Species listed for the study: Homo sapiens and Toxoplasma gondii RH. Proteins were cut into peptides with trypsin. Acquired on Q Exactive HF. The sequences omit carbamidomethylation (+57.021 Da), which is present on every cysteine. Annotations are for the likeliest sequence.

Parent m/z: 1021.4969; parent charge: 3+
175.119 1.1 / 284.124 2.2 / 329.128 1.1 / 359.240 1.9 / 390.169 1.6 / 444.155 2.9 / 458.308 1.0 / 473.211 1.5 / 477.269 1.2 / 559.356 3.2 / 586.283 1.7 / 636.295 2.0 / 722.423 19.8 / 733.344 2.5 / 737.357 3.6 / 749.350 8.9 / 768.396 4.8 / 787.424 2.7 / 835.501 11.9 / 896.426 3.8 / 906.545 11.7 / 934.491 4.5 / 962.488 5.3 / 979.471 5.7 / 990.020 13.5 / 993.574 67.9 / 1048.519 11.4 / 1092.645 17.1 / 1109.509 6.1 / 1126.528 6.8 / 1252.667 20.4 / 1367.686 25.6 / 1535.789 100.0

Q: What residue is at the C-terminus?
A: Arginine (R).

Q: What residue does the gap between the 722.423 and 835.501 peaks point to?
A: For a gap of 113.078, the match is leucine or isoleucine (L/I), with residue mass 113.084.

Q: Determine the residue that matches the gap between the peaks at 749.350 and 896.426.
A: Gap 147.076: phenylalanine (F), residue mass 147.068.

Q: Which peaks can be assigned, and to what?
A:
1535.789	y14
993.574	y9
1367.686	y12
1252.667	y11
722.423	y6
1092.645	y10
835.501	y7
906.545	y8
749.350	b6
1126.528	b9
979.471	b8-H2O
768.396	y14++
896.426	b7
559.356	y5
444.155	int. CPAD
284.124	int. PAD
359.240	y3
586.283	b5
390.169	b3
477.269	int. IYTV
175.119	y1
329.128	int. CPA
458.308	y4

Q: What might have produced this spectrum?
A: LM[Oxidation]EPVYFTEIQCPADCVSAIYTVLAR, 0.99

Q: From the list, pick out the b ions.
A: b3, b5, b6, b7 and b9.